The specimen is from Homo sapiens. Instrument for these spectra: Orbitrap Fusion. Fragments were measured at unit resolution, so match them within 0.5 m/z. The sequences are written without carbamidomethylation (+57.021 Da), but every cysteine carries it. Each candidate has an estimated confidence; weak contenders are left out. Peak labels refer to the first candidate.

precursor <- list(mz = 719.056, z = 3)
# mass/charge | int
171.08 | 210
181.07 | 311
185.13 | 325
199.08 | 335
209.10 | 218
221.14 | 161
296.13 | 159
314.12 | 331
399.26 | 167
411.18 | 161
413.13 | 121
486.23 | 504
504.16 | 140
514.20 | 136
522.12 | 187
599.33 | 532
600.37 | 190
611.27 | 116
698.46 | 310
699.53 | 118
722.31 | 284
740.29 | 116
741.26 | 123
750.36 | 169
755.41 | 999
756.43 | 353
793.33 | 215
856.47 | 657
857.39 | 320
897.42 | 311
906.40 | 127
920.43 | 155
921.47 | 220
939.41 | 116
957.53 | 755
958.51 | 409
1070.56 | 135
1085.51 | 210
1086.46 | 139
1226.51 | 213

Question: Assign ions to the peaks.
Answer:
185.13: y1 +R[Label:13C(6)15N(4)]
399.26: y3 +TL
486.23: y4 +S
599.33: y5 +L
698.46: y6 +V
755.41: y7 +G
856.47: y8 +T
957.53: y9 +T
1070.56: y10 +L
740.29: b7
1085.51: b10 +PTF
209.10: b2-H2O
522.12: b5-H2O
722.31: b7-H2O
199.08: a2
296.13: a3
611.27: a6
750.36: y14-NH3^2 or y14-H2O^2
920.43: b9-H2O or b18-H2O^2
600.37: y5+i
699.53: y6+i
756.43: y7+i
857.39: y8+i
958.51: y9+i
1086.46: b10+i

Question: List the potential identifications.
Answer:
1. EPPTDVTPTFLTTGVLSTLR[Label:13C(6)15N(4)] [99%]

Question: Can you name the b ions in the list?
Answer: b7 and b10.

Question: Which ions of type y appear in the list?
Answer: y1, y3, y4, y5, y6, y7, y8, y9 and y10.